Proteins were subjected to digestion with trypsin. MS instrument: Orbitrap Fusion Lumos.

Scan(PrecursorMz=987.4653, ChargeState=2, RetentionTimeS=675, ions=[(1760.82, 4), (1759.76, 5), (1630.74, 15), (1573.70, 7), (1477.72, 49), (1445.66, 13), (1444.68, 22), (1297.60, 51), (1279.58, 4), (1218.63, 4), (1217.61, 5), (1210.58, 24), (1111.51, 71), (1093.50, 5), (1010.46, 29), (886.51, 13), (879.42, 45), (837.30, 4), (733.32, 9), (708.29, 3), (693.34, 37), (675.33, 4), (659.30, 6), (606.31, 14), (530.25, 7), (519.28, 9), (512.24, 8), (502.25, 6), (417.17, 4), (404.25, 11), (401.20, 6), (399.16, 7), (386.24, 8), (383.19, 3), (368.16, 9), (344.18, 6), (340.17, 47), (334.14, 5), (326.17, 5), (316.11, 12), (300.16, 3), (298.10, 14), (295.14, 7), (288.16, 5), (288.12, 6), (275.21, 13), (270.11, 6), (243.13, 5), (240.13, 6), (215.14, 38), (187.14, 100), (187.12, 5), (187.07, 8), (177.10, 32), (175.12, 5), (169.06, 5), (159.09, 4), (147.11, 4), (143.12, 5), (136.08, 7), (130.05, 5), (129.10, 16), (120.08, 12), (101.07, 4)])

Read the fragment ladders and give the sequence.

The uncharged mass of the precursor at m/z 987.4653 (2+) is 1972.916 Da.

Reading from the C-terminal end, the y series starts at water plus a proton (19.018):
y1 147.11: +128.09 = K
y2 275.21: +128.10 = K
y3 404.25: +129.04 = E
y4 519.28: +115.03 = D
y5 606.31: +87.03 = S
y6 693.34: +87.03 = S
y7 879.42: +186.08 = W
y8 1010.46: +131.04 = M
y9 1111.51: +101.05 = T
y10 1210.58: +99.07 = V
y11 1297.60: +87.02 = S
y12 1444.68: +147.08 = F
y(n) 1630.74: +186.06 = possibly W, or A + D, or E + G (order not shown)
Between the last y ion and the whole peptide (MH+): 343.18 = a gap of unknown composition

b ions read from the N-terminal end; the starting point is a proton (1.007):
b2 215.14: +214.13 = possibly L/I + T (order not shown)
b3 344.18: +129.04 = E
b4 401.20: +57.02 = G
b5 530.25: +129.05 = E

What the steps support is [214.13]EGEFSVTMWSSDEKK; they leave the rest open.

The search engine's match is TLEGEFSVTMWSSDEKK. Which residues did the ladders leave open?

214.13: TL, 214.132 by calculation
Peptide mass: 1972.909 Da (calculated).

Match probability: 99%
Peak annotations: 147.11 -> y1 +K | 275.21 -> y2 +K | 404.25 -> y3 +E | 519.28 -> y4 +D | 606.31 -> y5 +S | 693.34 -> y6 +S | 879.42 -> y7 +W | 1010.46 -> y8 +M | 1111.51 -> y9 +T | 1210.58 -> y10 +V | 1297.60 -> y11 +S | 1444.68 -> y12 +F | 1573.70 -> y13 +E | 1630.74 -> y14 +G | 1759.76 -> y15 +E | 215.14 -> b2 +TL | 344.18 -> b3 +E | 401.20 -> b4 +G | 530.25 -> b5 +E | 129.10 -> y1-H2O | 386.24 -> y3-H2O | 502.25 -> y4-NH3 | 675.33 -> y6-H2O | 1093.50 -> y9-H2O | 326.17 -> b3-H2O | 383.19 -> b4-H2O | 512.24 -> b5-H2O | 659.30 -> b6-H2O | 187.14 -> a2 | 169.06 -> int. EG-H2O | 187.07 -> int. EG | 243.13 -> int. LE | 288.16 -> int. SVT | 298.10 -> int. EGE-H2O | 300.16 -> int. LEG | 316.11 -> int. EGE | 334.14 -> int. GEF | 120.08 -> F immonium | 159.09 -> W immonium